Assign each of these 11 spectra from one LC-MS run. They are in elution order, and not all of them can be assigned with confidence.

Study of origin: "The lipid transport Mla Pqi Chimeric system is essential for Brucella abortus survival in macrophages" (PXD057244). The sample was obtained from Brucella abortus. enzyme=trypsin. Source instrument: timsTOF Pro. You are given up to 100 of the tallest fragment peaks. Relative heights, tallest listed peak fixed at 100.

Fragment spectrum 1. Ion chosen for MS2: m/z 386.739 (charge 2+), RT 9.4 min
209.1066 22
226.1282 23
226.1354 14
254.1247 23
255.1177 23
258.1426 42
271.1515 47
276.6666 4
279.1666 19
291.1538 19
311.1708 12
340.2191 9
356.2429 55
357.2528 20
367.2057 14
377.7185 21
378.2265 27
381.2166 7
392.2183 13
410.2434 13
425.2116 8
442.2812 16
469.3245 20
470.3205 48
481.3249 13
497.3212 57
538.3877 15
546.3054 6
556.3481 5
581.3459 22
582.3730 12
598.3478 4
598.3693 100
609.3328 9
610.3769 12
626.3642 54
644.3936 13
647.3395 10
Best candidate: no reliable match

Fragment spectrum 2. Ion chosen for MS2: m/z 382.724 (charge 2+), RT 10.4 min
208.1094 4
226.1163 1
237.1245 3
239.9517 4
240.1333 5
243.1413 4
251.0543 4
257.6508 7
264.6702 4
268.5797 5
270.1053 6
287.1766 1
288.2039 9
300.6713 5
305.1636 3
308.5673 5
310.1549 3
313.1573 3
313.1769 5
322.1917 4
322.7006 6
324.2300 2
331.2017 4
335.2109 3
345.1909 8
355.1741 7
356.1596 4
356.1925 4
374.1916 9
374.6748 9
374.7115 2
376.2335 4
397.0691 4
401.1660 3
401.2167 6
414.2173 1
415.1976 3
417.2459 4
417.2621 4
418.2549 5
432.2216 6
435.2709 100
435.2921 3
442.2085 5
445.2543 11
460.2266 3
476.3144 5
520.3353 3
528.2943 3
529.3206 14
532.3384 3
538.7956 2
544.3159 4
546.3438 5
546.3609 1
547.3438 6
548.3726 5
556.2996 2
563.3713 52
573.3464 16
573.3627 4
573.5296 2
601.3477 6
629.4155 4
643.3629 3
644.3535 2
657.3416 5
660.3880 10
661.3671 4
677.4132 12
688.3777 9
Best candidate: no peptide assigned

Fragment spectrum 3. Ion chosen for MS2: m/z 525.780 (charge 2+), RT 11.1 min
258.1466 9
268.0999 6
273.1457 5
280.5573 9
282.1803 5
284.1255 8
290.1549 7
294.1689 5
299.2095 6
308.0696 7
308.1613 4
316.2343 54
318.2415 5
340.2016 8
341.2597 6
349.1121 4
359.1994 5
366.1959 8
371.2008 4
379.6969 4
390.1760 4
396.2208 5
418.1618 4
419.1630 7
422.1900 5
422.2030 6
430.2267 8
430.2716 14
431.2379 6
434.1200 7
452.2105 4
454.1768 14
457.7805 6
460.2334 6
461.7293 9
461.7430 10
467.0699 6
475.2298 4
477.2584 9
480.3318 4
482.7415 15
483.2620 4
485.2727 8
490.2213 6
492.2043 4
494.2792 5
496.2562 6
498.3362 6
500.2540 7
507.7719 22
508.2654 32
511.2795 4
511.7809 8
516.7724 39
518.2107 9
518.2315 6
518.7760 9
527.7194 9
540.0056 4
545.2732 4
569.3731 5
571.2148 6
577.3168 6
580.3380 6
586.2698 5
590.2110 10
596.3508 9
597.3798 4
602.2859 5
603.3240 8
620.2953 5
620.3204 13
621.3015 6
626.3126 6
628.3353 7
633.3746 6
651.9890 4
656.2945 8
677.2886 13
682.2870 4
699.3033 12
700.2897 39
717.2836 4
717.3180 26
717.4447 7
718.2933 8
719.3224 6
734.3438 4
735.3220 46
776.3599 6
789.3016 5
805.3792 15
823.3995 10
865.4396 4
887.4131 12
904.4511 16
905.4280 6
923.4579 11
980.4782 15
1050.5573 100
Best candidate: no peptide assigned

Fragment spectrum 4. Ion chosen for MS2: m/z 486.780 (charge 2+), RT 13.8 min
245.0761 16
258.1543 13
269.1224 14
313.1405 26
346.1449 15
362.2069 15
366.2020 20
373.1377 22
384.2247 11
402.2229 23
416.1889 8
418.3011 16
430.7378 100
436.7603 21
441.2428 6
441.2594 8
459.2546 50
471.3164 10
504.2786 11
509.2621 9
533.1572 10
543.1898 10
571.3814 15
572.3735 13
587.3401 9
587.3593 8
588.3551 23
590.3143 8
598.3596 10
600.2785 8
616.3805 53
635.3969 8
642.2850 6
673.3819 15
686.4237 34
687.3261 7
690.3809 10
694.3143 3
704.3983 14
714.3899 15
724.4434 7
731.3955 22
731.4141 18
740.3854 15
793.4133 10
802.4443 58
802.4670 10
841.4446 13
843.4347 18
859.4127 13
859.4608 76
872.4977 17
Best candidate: LGADEAKLR
Estimated confidence: 0.70
Peaks accounted for:
366.2020: y6(2+)
598.3596: y5-H2O
616.3805: y5
714.3899: y6-NH3
731.3955: y6
802.4443: y7
841.4446: y8-H2O
859.4608: y8

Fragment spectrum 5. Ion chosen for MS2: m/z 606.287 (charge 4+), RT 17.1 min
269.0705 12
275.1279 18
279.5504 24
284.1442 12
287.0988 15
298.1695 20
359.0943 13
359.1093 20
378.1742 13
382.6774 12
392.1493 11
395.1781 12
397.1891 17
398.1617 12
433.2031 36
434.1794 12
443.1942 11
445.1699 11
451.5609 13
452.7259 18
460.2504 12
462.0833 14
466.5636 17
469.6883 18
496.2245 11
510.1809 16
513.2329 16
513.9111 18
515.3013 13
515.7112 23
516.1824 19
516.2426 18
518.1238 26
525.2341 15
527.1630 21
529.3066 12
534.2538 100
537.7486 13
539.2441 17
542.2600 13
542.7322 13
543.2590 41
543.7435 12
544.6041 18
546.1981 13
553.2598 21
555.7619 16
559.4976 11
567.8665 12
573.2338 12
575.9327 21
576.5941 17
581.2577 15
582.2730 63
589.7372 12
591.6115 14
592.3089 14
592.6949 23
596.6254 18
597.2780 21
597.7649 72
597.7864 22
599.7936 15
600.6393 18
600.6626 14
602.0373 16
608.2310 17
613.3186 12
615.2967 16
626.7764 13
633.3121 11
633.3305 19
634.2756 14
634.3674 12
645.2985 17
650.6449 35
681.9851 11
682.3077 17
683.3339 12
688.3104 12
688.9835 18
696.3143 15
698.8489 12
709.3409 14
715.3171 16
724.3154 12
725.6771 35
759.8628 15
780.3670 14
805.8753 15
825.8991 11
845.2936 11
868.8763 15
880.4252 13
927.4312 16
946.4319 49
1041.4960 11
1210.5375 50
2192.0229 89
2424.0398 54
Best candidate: unknown

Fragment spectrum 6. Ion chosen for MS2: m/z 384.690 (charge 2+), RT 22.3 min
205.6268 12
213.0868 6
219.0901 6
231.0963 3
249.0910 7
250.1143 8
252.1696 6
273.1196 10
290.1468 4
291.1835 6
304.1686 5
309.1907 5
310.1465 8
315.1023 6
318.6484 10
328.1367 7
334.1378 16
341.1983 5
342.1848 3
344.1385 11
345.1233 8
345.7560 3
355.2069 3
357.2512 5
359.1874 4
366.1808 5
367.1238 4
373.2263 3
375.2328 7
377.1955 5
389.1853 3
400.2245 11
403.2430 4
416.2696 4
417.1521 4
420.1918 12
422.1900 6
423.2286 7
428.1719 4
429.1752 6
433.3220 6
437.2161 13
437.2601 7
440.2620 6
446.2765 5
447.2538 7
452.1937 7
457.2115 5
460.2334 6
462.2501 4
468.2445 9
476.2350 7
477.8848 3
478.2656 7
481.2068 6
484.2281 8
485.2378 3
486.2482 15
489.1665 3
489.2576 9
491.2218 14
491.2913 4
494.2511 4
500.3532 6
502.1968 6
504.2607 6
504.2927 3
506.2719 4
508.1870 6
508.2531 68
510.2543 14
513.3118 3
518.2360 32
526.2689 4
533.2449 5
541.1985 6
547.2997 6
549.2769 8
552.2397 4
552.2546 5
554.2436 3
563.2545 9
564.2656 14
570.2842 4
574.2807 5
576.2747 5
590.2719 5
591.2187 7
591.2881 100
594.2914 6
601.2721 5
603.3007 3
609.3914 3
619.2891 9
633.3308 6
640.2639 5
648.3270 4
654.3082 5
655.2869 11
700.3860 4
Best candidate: not identified

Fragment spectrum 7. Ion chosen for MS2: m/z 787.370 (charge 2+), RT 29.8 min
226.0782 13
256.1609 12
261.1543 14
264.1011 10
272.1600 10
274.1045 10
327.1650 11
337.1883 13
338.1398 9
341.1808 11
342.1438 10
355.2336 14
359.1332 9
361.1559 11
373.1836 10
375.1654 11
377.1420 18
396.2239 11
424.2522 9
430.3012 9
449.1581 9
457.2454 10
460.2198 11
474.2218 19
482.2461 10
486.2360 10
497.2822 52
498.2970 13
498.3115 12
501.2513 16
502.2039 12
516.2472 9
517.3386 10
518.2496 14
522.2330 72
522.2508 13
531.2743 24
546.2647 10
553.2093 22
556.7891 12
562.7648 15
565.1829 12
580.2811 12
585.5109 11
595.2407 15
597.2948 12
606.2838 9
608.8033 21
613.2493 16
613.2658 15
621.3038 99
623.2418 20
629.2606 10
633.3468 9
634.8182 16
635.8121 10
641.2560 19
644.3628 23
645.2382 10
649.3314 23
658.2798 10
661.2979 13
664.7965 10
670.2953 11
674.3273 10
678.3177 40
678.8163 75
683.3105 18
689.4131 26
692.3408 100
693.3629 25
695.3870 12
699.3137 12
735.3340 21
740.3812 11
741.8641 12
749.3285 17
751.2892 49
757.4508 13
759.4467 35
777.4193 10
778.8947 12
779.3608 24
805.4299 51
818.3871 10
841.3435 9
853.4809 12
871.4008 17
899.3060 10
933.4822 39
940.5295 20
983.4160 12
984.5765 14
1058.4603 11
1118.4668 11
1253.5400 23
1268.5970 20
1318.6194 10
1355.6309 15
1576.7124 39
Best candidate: no peptide assigned

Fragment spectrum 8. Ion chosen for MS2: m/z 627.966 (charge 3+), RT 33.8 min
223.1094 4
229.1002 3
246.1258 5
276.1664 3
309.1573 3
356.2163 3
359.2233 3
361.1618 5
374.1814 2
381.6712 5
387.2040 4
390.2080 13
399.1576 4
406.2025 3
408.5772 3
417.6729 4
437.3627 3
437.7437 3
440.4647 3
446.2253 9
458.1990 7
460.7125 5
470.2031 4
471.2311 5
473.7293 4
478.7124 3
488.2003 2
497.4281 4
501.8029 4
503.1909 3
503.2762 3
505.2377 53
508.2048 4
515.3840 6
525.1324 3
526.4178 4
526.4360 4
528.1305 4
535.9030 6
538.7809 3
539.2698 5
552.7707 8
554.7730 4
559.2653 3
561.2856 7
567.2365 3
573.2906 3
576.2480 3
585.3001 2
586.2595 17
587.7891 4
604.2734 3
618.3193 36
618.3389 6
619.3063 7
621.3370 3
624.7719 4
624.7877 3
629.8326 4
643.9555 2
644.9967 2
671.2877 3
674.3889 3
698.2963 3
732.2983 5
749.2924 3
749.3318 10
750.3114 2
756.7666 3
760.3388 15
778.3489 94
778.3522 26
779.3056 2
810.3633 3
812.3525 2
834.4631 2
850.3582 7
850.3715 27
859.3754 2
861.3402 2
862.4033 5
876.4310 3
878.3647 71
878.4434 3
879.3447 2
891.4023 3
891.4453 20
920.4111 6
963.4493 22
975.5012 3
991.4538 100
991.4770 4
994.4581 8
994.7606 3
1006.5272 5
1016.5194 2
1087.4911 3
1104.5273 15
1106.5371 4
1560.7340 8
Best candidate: no reliable match

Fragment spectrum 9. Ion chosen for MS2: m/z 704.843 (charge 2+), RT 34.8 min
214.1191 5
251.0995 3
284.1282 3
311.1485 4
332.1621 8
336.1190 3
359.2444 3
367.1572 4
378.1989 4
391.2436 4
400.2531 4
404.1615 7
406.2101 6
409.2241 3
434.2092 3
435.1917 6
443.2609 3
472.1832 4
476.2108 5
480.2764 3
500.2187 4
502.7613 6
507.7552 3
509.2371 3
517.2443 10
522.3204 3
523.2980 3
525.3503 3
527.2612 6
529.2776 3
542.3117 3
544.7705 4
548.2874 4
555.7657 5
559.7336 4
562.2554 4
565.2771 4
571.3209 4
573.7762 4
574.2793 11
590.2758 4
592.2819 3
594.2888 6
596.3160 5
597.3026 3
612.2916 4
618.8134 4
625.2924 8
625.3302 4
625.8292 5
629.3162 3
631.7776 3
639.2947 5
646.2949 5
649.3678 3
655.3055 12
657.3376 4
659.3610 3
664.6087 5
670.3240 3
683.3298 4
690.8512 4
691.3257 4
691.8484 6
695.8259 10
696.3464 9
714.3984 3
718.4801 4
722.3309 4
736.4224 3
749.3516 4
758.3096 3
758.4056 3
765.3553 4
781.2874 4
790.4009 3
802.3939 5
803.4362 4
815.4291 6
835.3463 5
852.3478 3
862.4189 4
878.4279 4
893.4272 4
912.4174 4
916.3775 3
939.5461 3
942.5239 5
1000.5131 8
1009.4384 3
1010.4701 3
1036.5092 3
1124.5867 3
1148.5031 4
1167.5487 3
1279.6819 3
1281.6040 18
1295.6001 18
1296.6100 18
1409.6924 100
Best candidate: none found

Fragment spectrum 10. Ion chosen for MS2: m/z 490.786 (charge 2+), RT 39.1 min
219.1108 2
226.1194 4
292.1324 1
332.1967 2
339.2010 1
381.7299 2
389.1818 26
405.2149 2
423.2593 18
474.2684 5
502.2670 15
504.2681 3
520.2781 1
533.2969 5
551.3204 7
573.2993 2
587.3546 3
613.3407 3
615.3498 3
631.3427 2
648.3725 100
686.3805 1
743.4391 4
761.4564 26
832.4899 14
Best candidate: unassigned
Some peaks fit a peptide that may have been co-isolated: FALPQYLK, 2+, precursor 490.28. Ions: b2 219.1108, b3 332.1967, y3 423.2593, y4 551.3204, y5 648.3725, y6 761.4564, y7 832.4899

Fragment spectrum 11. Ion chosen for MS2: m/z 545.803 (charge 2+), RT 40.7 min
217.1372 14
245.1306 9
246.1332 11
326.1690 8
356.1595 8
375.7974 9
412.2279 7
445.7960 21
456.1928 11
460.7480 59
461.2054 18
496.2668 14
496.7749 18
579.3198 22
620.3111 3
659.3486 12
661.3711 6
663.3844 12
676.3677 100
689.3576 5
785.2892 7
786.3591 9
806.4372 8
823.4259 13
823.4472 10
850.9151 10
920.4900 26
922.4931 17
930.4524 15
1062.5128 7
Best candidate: unassigned